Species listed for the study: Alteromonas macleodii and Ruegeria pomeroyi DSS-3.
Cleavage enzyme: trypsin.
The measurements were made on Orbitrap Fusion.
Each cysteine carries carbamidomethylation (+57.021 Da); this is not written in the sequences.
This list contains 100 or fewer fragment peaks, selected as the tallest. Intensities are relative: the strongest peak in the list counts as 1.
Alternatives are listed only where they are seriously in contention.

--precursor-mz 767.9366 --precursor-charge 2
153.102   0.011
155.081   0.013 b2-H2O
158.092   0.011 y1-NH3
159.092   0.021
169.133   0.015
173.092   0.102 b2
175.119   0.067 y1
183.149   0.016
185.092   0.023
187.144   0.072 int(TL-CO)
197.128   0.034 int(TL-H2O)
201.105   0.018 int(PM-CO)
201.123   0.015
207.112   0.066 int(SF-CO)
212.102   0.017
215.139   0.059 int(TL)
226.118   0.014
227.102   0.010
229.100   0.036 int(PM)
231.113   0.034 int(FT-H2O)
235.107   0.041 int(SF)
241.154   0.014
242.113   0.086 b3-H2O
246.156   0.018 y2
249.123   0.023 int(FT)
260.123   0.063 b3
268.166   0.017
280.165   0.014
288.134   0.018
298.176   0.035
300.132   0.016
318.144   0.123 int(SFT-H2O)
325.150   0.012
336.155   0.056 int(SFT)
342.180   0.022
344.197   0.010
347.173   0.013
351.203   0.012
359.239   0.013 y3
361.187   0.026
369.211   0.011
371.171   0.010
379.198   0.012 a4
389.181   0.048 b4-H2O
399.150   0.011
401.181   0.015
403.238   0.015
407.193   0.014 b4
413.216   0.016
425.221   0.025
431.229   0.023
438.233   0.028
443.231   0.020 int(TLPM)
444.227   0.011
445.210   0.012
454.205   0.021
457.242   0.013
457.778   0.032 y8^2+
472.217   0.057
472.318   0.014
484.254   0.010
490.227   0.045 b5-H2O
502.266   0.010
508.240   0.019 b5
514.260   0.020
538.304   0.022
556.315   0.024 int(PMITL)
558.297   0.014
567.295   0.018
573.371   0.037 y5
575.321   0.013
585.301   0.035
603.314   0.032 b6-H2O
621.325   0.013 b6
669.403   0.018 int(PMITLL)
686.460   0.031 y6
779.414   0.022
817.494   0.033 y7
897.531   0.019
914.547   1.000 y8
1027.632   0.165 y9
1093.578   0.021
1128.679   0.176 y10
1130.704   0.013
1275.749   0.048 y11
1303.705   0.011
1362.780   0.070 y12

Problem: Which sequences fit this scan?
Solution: TASFTLPMITLLAR
Certainty: 0.99

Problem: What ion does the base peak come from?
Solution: The signal at m/z 914.547 corresponds to y8, namely the last 8 residues (PMITLLAR), charge 1+.

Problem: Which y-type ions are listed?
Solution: y1, y2, y3, y5, y6, y7, y8, y9, y10, y11 and y12.

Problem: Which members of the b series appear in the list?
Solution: b2, b3, b4, b5 and b6.